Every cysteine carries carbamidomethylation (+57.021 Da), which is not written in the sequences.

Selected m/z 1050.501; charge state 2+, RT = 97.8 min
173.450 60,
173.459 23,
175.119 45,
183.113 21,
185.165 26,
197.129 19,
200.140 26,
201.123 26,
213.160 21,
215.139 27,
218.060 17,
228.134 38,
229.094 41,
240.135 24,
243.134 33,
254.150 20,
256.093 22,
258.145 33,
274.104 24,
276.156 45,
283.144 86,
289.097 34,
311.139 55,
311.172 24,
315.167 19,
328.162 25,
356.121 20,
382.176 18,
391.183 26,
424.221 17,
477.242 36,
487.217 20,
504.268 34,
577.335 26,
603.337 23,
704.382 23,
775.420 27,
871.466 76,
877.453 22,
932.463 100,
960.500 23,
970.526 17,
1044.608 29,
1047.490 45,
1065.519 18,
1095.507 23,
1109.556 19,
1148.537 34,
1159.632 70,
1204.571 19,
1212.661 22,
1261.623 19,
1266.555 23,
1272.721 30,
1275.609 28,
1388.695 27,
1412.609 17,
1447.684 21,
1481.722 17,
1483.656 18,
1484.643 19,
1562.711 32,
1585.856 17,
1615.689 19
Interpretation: YFAGCILADEGQATVLDEK, secure
PTMs: only the fixed ones | Molecular formula: C92H142N22O32S | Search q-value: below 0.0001 | Species: Fusobacterium nucleatum | Observed mass: 2098.987 Da | Order not shown by the fragments: Y1-F2, G4-I6, D9-E10, G11-Q12, E18-K19
Labelled peaks:
276.156 y2
391.183 y3
504.268 y4
603.337 y5
704.382 y6
775.420 y7
960.500 y9
1204.571 y11
1275.609 y12
1388.695 y13
311.139 b2
382.176 b3
258.145 y2-H2O
283.144 a2
289.097 internal-AGC

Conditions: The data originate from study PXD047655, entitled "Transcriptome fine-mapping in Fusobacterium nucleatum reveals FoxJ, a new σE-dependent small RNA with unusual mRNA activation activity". This sample is of Fusobacterium nucleatum subsp. nucleatum ATCC 23726 origin. Sample details: strain: ATCC 23726; material: cells; genome: NZ_CP028109.1. Digestion of the proteins employed trypsin. Instrument: Orbitrap Fusion; fragmentation: HCD.